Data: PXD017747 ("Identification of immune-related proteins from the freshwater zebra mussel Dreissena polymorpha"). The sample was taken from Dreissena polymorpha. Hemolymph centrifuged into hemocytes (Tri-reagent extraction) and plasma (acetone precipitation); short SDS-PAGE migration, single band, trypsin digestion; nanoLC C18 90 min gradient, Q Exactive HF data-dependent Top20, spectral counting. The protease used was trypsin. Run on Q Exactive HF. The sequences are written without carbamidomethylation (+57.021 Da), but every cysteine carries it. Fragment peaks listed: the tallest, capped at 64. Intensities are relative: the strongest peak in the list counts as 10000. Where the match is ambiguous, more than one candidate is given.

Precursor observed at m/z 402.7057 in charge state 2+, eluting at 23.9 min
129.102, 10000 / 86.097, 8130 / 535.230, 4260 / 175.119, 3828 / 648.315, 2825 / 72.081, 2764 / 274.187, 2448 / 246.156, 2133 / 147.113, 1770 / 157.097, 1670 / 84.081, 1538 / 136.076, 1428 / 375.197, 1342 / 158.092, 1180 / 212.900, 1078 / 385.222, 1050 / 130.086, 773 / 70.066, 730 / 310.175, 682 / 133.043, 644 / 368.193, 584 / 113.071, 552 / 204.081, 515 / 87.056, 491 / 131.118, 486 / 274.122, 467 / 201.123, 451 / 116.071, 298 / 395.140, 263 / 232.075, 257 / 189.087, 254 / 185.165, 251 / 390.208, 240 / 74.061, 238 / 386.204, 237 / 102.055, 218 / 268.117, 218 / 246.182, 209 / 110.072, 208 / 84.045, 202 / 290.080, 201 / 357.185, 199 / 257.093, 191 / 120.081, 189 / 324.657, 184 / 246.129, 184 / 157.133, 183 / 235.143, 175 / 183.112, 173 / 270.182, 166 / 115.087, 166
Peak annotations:
y1: 175.12
y2: 246.16
y3: 375.20
y4: 535.23
y4++: 268.12
y5: 648.32
y5++: 324.66
b2: 157.10
b3: 270.18
y1-NH3: 158.09
y3-H2O: 357.19
a2: 129.10
LC-CO internal: 246.13
LC internal: 274.12
CE internal: 290.08
imm. V: 72.08
imm. E-H2O: 84.05
imm. L/I: 86.10
imm. E: 102.06
imm. C(cam): 133.04
Rank 1: GVLCEAR (confident)
Elemental formula: C32H57N11O11S
Calculated monoisotopic mass: 803.3960 Da
Share of listed intensity explained: 69%
Backbone bonds with an ion: 5 of 6
Protein match: C-type lectin domain-containing protein (DPMN_142366, A0A9D4GEB7)
Measured neutral mass: 803.397 Da
Residues the ladder does not order: G1-V2